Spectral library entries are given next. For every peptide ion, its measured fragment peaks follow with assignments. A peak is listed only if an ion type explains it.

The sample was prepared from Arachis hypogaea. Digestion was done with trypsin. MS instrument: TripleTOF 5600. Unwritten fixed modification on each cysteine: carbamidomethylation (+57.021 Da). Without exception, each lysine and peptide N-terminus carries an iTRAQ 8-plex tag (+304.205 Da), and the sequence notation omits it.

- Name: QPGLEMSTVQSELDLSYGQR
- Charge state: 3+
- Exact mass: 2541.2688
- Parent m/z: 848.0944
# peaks
[136.075,14] Imm-Y
[155.081,6] PG internal
[171.076,6] ST-H2O internal
[175.117,17] y1
[189.086,5] ST internal
[201.122,6] TV internal
[217.081,5] SE internal
[305.210,11] cleaved tag
[360.193,5] y3
[397.207,17] PGLE internal
[405.267,7] a1
[433.271,100] b1
[523.267,8] y4
[587.350,9] b3
[610.286,13] y5
[700.419,7] b4
[723.385,23] y6
[829.477,17] b5
[838.395,22] y7
[951.480,11] y8
[960.496,5] b6
[1080.520,6] y9
[1130.575,6] b8-H2O
[1148.604,5] b8
[1167.574,13] y10
[1229.650,5] b9-H2O
[1277.596,9] y11-H2O
[1278.574,5] y11-NH3
[1295.607,6] y11
Match confidence: 99%

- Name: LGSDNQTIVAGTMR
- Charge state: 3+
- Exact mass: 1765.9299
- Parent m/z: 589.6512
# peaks
[175.119,100] y1
[418.304,57] b1
[475.322,53] b2
[518.245,20] y5-NH3
[535.272,72] y5
[544.333,21] b3-H2O
[562.356,22] b3
[634.325,86] y6
[677.381,51] b4
[747.427,26] y7
[791.422,51] b5
[919.492,31] b6
[1002.498,24] b7-H2O
[1020.529,35] b7
Match confidence: 99%

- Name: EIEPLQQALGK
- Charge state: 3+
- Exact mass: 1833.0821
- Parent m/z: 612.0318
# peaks
[305.212,17] cleaved tag
[339.200,20] PLQ internal
[434.253,61] b1
[451.318,61] y1
[508.336,59] y2
[519.342,7] a2
[547.334,23] b2
[621.434,20] y3
[648.377,6] a3
[658.370,9] b3-H2O
[676.379,100] b3
[692.464,12] y4
[886.516,19] b5
[1014.576,7] b6
Match confidence: 99%

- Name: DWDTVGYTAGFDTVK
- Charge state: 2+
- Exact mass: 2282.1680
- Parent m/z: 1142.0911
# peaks
[420.233,100] b1
[451.308,84] y1
[606.316,23] b2
[651.434,44] y3
[721.338,61] b3
[822.377,41] b4
[903.447,40] b5-H2O
[970.538,36] y6
[978.464,21] b6
[1041.602,26] y7
[1133.081,32] prec-H2O^2
[1224.574,17] b8-H2O
[1242.575,27] b8
[1313.655,19] b9
[1362.745,41] y10
[1370.640,18] b10
Match confidence: 99%

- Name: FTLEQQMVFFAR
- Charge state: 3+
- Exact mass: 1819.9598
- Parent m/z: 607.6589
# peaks
[158.091,26] y1-NH3
[175.119,65] y1
[229.125,27] y2-NH3
[394.211,15] VFF internal
[452.275,92] b1
[523.267,27] y4-NH3
[535.327,61] b2-H2O
[540.294,100] y4
[553.326,83] b2
[639.349,94] y5
[770.407,100] y6
[795.466,46] b4
[881.426,21] y7-NH3
[898.465,35] y7
[1026.530,29] y8
[1051.582,21] b6
Match confidence: 99%